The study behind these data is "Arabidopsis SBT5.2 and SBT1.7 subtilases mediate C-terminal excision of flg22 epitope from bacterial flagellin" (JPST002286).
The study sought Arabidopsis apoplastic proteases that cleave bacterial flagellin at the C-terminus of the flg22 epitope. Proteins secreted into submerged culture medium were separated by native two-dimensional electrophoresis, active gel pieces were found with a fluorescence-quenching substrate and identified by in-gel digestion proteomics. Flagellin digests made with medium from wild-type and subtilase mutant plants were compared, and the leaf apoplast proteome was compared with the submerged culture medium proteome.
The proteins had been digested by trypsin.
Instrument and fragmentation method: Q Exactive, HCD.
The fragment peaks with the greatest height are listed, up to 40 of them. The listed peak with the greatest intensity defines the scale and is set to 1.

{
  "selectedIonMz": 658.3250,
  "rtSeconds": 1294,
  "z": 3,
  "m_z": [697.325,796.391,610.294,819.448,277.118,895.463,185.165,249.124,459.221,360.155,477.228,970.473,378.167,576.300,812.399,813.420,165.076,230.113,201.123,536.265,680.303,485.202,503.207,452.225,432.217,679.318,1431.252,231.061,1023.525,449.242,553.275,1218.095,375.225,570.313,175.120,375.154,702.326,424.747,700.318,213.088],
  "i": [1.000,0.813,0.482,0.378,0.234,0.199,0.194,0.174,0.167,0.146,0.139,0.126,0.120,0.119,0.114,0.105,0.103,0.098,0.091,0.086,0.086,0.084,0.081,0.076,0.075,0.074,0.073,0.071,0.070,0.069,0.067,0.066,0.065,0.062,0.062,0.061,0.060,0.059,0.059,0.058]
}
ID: FETVVSGETQVVSGTNYR (99%)
Mods: none; Precursor mass error: -0.3 ppm; Share of listed intensity explained: 69%; Bonds covered: 12 of 17; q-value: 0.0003; Measured neutral mass: 1971.953 Da
Assignments: 175.12 -> y_1, 201.12 -> int. TV, 230.11 -> int. TQ, 249.12 -> a_2, 277.12 -> b_2, 360.16 -> b_3-H2O, 375.15 -> int. SGET, 378.17 -> b_3, 449.24 -> a_4, 452.23 -> y_3, 459.22 -> b_4-H2O, 477.23 -> b_4, 553.28 -> y_4, 576.30 -> b_5, 610.29 -> y_5, 679.32 -> y_6-H2O, 680.30 -> y_6-NH3, 697.33 -> y_6, 796.39 -> y_7, 895.46 -> y_8, 1023.53 -> y_9